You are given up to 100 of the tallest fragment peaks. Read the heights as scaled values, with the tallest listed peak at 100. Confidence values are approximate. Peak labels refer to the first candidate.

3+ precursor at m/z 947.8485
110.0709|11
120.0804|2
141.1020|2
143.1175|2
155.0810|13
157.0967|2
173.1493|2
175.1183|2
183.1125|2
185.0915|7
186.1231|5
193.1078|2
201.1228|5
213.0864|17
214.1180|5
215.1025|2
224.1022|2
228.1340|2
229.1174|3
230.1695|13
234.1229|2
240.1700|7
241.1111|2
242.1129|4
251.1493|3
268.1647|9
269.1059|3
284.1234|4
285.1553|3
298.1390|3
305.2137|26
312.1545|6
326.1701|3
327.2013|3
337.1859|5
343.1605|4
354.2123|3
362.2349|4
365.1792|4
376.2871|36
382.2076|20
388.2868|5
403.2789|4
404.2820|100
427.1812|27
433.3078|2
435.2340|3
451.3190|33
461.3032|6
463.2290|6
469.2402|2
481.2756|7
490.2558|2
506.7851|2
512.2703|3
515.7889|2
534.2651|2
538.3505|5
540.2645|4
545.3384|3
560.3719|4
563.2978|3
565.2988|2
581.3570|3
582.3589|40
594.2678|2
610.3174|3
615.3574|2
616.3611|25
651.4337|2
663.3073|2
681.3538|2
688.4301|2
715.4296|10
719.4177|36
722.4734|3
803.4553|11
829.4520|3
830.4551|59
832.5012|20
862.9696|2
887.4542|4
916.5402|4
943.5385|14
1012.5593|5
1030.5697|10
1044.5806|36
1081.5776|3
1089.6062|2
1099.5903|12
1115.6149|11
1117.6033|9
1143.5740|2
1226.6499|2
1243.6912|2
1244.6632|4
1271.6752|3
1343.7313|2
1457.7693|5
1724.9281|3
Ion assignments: y1 (451.3190) | y2 (582.3589) | y3 (719.4177) | y4 (832.5012) | y6 (1044.5806) | y7 (1115.6149) | y8 (1244.6632) | y9 (1343.7313) | y10 (1457.7693) | y13 (1724.9281) | y13²⁺ (862.9696) | b1 (404.2820) | b3 (616.3611) | b4 (715.4296) | b5 (830.4551) | b6 (943.5385) | b7 (1030.5697) | b8 (1117.6033) | b10 (1271.6752) | y1-H2O (433.3078) | y8-H2O (1226.6499) | b7-H2O (1012.5593) | b8-H2O (1099.5903) | a1 (376.2871) | a8 (1089.6062) | internal PG (155.0810) | internal SP-CO (157.0967) | internal IS-H2O (183.1125) | internal SP (185.0915) | internal NV-CO (186.1231) | internal IS (201.1228) | internal PD (213.0864) | internal NV (214.1180) | internal DV (215.1025) | internal SPG-H2O (224.1022) | internal IN (228.1340) | internal DI (229.1174) | internal HM-CO (241.1111) | internal SPG (242.1129) | internal IH (251.1493) | internal PGI (268.1647) | internal HM (269.1059) | internal APD (284.1234) | internal GIN (285.1553) | internal EAP (298.1390) | internal PDV (312.1545) | internal PDI (326.1701) | internal INV (327.2013) | internal NVE (343.1605) | internal PGIN (382.2076) | internal PDVD (427.1812) | internal PDIH (463.2290) | internal PGINV (481.2756) | internal PDVDI (540.2645) | internal PDIHM (594.2678) | internal PGINVE (610.3174) | imm(H) (110.0709) | intact tag (305.2137)
Match: [TMTpro]-VPDVDISSPGINVEAPDIHMK[TMTpro]
Assignment confidence: very strong
Modified residues: a TMTpro tag on the N-terminus and a TMTpro tag on K21 | Formula: C113[13C]14H207N27[15N]4O39S | Monoisotopic mass: 2840.5239 Da | Share of listed intensity explained: 83% | Source protein: AHNAK nucleoprotein (Ahnak, E9Q616) | Location: 4899-4919 | Species: Mus musculus | Precursor neutral mass: 2840.524 Da | Order not fixed by the main ion series: P2-D3, P9-G10, P16-D17

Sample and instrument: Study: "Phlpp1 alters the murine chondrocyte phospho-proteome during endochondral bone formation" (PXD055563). The biological material was derived from Mus musculus. Recorded for this sample: material: chondrocytes; extract: total protein (unenriched); fraction: 12. Digest: trypsin. Acquisition instrument: Orbitrap Fusion Lumos.